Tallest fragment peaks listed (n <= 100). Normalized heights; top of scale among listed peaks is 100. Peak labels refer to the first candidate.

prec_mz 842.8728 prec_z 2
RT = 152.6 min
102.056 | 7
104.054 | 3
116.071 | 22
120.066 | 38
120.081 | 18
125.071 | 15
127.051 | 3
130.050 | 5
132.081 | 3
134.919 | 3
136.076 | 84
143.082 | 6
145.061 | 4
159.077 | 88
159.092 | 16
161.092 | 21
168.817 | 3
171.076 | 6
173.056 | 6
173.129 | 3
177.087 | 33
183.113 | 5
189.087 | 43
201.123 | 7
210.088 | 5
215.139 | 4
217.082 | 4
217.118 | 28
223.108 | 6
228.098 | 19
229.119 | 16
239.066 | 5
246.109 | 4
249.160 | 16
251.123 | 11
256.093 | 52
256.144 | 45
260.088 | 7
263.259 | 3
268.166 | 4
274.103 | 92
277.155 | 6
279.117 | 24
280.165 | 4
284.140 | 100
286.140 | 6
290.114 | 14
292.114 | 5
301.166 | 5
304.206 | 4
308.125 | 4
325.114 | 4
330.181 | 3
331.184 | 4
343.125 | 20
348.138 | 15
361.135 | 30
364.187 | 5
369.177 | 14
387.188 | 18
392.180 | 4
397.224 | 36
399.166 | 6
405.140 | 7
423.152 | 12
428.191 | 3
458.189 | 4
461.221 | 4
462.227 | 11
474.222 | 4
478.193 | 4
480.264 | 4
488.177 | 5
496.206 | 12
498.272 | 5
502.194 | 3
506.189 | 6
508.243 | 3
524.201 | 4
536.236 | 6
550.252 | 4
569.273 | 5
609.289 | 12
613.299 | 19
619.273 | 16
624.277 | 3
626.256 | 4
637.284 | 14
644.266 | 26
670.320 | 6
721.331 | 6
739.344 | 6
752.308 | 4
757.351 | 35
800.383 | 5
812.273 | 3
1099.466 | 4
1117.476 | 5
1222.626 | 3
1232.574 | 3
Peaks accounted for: 120.066: y1 +T | 177.087: y2 +G | 292.114: y3 +D | 189.087: b2 +ST | 246.109: b3 +G | 361.135: b4 +D | 458.189: b5 +P | 644.266: b6 +W | 757.351: b7 +L | 1117.476: b11 | 102.056: y1-H2O | 159.077: y2-H2O | 274.103: y3-H2O | 387.188: y4-H2O | 550.252: y5-H2O | 637.284: y6-H2O | 171.076: b2-H2O | 228.098: b3-H2O | 343.125: b4-H2O | 626.256: b6-H2O | 739.344: b7-H2O | 1099.466: b11-H2O | 161.092: a2 | 127.051: int. GS-H2O | 145.061: int. GS | 173.056: int. GD | 201.123: int. LD-CO | 215.139: int. LT | 217.082: int. TD | 229.119: int. LD | 249.160: int. YL-CO | 256.144: int. PW-CO | 260.088: int. DGS | 277.155: int. YL | 284.140: int. PW | 286.140: int. LDG | 290.114: int. GSY-H2O | 308.125: int. GSY | 364.187: int. SYL | 392.180: int. YLD | 397.224: int. PWL | 399.166: int. DPW | 423.152: int. DGSY | 498.272: int. PWLT | 613.299: int. PWLTD | 670.320: int. PWLTDG | 136.076: immonium Y | 159.092: immonium W
Best hit: STGDPWLTDGSYLDGT
Confidence: 99%
Other possibilities: none found
Mods: none
Calculated mass: 1683.7264 Da
Mass error: +2.8 ppm
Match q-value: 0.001
Protein match: Laminin subunit alpha-5 (LAMA5, O15230)
Precursor neutral mass: 1683.731 Da

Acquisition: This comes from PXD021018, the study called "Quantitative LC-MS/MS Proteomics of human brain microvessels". The sample was prepared from Homo sapiens. Experimental condition: material: brain microvessels; extract: tryptic peptides (FASP). enzyme=trypsin. Precursors were fragmented using HCD; instrument: Q Exactive HF.